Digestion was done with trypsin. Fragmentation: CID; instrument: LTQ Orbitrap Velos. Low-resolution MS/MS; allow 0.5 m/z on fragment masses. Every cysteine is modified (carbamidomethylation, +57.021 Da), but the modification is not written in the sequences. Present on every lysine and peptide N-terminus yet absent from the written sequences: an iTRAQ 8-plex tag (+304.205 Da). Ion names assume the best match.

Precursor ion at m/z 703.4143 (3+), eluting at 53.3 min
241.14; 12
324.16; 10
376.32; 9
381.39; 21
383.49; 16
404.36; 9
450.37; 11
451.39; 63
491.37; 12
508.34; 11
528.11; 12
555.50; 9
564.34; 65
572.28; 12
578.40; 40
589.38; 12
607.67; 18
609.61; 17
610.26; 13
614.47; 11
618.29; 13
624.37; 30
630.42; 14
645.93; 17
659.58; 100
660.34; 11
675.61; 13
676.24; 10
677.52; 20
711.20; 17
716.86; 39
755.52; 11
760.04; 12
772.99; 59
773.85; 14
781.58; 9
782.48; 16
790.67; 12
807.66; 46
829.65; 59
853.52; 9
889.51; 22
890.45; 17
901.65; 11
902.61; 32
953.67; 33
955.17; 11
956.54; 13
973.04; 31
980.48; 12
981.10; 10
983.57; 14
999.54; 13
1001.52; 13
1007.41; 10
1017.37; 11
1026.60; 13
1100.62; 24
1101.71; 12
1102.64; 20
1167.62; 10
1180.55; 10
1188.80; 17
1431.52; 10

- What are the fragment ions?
  y1 +K = 451.39, y2 +L = 564.34, y3 +L = 677.52, y4 +L = 790.67, y5 +Y = 953.67, y7 2+ +HE = 610.26, y10 2+ +DAI = 760.04, b1 +A = 376.32, b2 +D = 491.37, b6 = 889.51, b7 +H = 1026.60, b8 2+ +E = 578.40, b10 2+ +YL = 716.86, b11 2+ +L = 772.99, b12 2+ +L = 829.65, y3-H2O or b9 2+ = 659.58

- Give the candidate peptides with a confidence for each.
  ADVDAIHEYLLLK (confident, 99%)

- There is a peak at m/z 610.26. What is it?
  Ion: y7 2+. m/z: 610.26. Corresponds to the last 7 residues (HEYLLLK), charge 2+.

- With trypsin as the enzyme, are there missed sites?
  The peptide contains none.